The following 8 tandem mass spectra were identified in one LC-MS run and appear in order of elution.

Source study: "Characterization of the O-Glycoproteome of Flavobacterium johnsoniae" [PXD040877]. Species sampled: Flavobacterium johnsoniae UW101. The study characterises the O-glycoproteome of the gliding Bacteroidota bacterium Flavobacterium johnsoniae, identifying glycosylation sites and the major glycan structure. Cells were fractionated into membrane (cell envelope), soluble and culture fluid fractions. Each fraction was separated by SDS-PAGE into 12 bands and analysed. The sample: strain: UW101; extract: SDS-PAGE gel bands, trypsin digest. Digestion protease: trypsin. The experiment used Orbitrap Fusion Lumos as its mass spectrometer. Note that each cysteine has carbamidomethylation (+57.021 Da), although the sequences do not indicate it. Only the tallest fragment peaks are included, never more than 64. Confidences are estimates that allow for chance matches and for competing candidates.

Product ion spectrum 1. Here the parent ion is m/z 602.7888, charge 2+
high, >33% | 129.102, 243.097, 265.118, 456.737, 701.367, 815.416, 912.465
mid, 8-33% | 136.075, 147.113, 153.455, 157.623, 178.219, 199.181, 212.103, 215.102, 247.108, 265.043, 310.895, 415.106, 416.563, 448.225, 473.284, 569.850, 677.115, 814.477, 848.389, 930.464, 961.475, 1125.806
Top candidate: EYPNNNALNR
P(correct): 90%
Molecular formula: C50H77N17O18
Intensity explained: 51%
Peak labels: [(912.47, "y8"), (456.74, "y8^2+"), (815.42, "y7"), (265.12, "a2"), (701.37, "y6"), (212.10, "int(PN)"), (136.08, "imm. Y"), (448.23, "y8-NH3^2+"), (473.28, "y4")]

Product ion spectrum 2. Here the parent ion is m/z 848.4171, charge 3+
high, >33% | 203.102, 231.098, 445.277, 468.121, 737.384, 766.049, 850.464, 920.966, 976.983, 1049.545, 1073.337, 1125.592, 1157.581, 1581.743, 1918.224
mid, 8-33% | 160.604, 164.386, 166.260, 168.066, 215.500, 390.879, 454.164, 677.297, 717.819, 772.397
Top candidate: TETDKQGYTHEKFQLYEQGIK
P(correct): 90%
Molecular formula: C113H171N29O38
Intensity explained: 42%
Peak labels: [(231.10, "b2"), (1125.59, "y9"), (203.10, "a2"), (445.28, "y4"), (737.38, "y6"), (850.46, "y7"), (920.97, "y15^2+")]

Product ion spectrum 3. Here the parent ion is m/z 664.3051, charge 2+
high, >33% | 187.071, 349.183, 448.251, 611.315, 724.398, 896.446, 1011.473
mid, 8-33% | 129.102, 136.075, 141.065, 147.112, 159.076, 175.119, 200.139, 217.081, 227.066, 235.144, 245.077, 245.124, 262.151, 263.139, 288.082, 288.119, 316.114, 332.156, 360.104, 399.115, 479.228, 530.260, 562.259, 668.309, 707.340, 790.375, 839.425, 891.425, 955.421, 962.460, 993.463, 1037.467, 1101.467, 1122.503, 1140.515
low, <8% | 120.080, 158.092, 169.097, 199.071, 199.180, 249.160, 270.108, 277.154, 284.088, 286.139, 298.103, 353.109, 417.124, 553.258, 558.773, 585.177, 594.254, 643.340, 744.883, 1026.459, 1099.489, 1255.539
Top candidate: FGPATM(+15.99)LDGM(+15.99)QK
P(correct): 90%
Molecular formula: C56H90N14O19S2
Intensity explained: 12%
Peak labels: [(891.43, "y8-CH4SO"), (562.26, "y10^2+"), (530.26, "y5-CH4SO"), (955.42, "y8"), (129.10, "y1-H2O"), (707.34, "y6"), (147.11, "y1"), (790.38, "y7-CH4SO"), (962.46, "y9-CH4SO"), (479.23, "y4"), (594.25, "y5"), (120.08, "imm. F"), (643.34, "y6-CH4SO"), (1026.46, "y9"), (553.26, "y10-H2O^2+")]

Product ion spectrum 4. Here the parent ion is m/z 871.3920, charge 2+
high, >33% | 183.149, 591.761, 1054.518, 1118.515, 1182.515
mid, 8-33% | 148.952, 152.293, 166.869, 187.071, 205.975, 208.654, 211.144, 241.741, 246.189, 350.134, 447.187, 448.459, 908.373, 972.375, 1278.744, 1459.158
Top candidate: GEYPIPISM(+15.99)TEEM(+15.99)GR
P(correct): 90%
Molecular formula: C73H116N18O27S2
Intensity explained: 54%
Peak labels: [(1118.52, "y10-CH4SO"), (1182.52, "y10"), (591.76, "y10^2+"), (972.38, "y8"), (447.19, "b4"), (908.37, "y8-CH4SO"), (350.13, "b3"), (187.07, "b2")]

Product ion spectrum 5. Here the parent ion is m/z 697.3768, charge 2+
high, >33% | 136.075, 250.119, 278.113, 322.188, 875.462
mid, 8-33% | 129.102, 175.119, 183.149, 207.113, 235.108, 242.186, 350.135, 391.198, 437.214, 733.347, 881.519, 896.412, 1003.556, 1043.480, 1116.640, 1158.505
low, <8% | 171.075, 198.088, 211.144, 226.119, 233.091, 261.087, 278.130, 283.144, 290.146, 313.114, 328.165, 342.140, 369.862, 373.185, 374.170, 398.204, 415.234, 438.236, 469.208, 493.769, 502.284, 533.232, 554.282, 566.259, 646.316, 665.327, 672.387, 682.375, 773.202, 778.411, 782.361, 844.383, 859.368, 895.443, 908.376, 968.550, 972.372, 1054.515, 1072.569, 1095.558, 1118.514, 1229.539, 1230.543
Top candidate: NYLKPIVEDFR
P(correct): 99%
Molecular formula: C65H100N16O18
Intensity explained: 64%
Peak labels: [(322.19, "y2"), (875.46, "y7"), (278.11, "b2"), (136.08, "imm. Y"), (250.12, "a2"), (391.20, "b3"), (1003.56, "y8"), (242.19, "int(LK)"), (175.12, "y1"), (183.15, "int(PI-CO)"), (1116.64, "y9"), (437.21, "y3"), (502.28, "y8^2+"), (211.14, "int(PI)"), (665.33, "y5"), (554.28, "int(PIVED)"), (778.41, "y6"), (438.24, "y7^2+"), (374.17, "b3-NH3"), (1072.57, "b9"), (261.09, "b2-NH3"), (493.77, "y8-NH3^2+"), (566.26, "y4"), (373.19, "b3-H2O")]
Probably co-isolated: YADFYSINEDR [z=2] - b2 235.11, y2 290.15, b3 350.14, y4 533.23, y5 646.32, y6 733.35, y7 896.41, y8 1043.48, y9 1158.51, y10 1229.54

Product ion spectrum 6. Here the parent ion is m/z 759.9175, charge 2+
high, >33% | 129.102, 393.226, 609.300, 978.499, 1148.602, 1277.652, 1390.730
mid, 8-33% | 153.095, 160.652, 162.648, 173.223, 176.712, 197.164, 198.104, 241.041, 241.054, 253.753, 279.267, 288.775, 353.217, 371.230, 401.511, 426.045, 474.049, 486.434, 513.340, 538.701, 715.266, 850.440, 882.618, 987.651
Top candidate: KIEGIQQITDFAR
P(correct): 99%
Molecular formula: C67H111N19O21
Intensity explained: 49%
Peak labels: [(1277.65, "y11"), (978.50, "y8"), (1148.60, "y10"), (609.30, "y5"), (393.23, "y3"), (1390.73, "y12"), (850.44, "y7"), (353.22, "b3-H2O"), (371.23, "b3")]

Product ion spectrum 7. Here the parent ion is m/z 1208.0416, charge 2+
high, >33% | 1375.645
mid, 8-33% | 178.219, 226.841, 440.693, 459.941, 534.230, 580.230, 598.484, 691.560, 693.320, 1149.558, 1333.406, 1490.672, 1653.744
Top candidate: AANNYDIYDPETNQIIMNCR
P(correct): 90%
Molecular formula: C101H155N29O36S2
Intensity explained: 68%
Peak labels: [(1375.65, "y11"), (1490.67, "y12"), (1653.74, "y13"), (1149.56, "y9"), (693.32, "y5"), (534.23, "b5"), (580.23, "y4")]

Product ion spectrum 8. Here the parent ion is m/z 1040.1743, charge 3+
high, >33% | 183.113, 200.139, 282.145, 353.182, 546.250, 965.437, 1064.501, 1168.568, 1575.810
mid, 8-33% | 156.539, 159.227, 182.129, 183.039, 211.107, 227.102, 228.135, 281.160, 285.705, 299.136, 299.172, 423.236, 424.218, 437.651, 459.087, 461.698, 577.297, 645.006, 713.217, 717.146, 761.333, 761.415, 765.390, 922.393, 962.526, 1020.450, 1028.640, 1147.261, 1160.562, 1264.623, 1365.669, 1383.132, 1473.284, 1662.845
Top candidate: QVAAAINDPEFYHSPLTSLVCVENTTNK
P(correct): 90%
Molecular formula: C136H212N36O46S
Intensity explained: 61%
Peak labels: [(200.14, "a2"), (282.15, "b3-NH3"), (353.18, "b4-NH3"), (965.44, "y8"), (1168.57, "y20^2+"), (1064.50, "y9"), (1575.81, "y14"), (1662.85, "y15"), (1365.67, "y12"), (424.22, "b5-NH3"), (228.14, "b2"), (577.30, "y5"), (765.39, "b8-H2O"), (761.33, "int(PEFYHS)"), (423.24, "b5-H2O"), (1160.56, "y10-NH3"), (1264.62, "y11"), (227.10, "int(PE)"), (299.17, "b3"), (281.16, "b3-H2O"), (211.11, "b2-NH3")]